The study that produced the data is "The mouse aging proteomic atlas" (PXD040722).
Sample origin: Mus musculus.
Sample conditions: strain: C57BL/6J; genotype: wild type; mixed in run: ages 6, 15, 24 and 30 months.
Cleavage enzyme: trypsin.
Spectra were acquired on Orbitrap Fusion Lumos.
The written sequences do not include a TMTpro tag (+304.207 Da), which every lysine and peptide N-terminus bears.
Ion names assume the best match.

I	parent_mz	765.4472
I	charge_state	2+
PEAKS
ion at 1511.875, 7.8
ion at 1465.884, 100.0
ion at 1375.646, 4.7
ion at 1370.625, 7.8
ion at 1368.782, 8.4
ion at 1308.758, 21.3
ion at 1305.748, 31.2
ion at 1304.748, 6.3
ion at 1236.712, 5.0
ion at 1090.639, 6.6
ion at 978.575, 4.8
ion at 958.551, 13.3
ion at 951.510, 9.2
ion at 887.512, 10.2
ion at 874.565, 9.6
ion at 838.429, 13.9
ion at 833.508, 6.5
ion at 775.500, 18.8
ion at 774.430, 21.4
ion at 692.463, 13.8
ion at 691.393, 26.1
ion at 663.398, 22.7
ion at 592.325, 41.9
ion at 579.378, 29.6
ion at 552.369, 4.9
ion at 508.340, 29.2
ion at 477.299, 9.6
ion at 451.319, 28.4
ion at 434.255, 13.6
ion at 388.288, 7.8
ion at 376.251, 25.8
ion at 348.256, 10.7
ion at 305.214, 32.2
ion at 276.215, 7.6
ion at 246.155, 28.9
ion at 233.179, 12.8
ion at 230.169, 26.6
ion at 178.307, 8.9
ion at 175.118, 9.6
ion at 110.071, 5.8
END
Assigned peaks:
ion	m/z
y1 +K	451.32
y2 +G	508.34
y3 +A	579.38
y4 +I	692.46
b1 +A	376.25
b2 +T	477.30
b3 +D	592.33
b4 +V	691.39
b5 +M[+15.9949]	838.43
b6 +I	951.51
y5-CH4SO	775.50
y6-CH4SO	874.57
y8-CH4SO	1090.64
b5-CH4SO	774.43
b6-CH4SO	887.51
b7-CH4SO	958.55
a1	348.26
a4	663.40
whole tag	305.21
Candidate sequences:
1. ATDVM[+15.9949]IAGK: confident
PTMs: oxidation on M5
Theoretical neutral mass: 1528.8780 Da
Mass error: +1.2 ppm
Precursor neutral mass: 1528.880 Da
Residues the ladder does not order: none